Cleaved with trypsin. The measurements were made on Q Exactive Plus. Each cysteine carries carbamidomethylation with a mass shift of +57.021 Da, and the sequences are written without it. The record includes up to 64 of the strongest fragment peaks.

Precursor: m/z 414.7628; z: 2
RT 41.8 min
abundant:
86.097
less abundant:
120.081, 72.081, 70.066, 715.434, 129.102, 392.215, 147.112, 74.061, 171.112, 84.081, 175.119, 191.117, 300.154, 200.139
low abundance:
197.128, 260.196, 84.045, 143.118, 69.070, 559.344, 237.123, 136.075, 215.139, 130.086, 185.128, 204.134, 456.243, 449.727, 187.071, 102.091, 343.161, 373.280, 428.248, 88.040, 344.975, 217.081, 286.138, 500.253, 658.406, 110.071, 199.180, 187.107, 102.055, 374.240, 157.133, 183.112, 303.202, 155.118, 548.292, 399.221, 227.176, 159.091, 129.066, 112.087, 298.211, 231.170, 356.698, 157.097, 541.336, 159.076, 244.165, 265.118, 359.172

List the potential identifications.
{"IGVGELIK": 0.99}

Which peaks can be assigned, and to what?
72.081 (imm(V)), 84.045 (imm(E-H2O)), 84.081 (imm(K-NH3)), 86.097 (imm(L/I)), 102.055 (imm(E)), 129.102 (y1-H2O), 130.086 (y1-NH3), 143.118 (a2), 147.112 (y1), 157.097 (int(GV)), 159.076 (int(GE-CO)), 171.112 (b2), 187.071 (int(GE)), 199.180 (int(LI-CO)), 227.176 (int(LI)), 260.196 (y2), 286.138 (int(VGE)), 300.154 (int(GEL)), 343.161 (int(GVGE)), 373.280 (y3), 399.221 (int(VGEL)), 428.248 (a5), 456.243 (b5), 541.336 (y5-H2O), 559.344 (y5), 658.406 (y6), 715.434 (y7)

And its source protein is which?
Uncharacterized protein (PHATRDRAFT_42672, B7FP48), residues 93 to 100.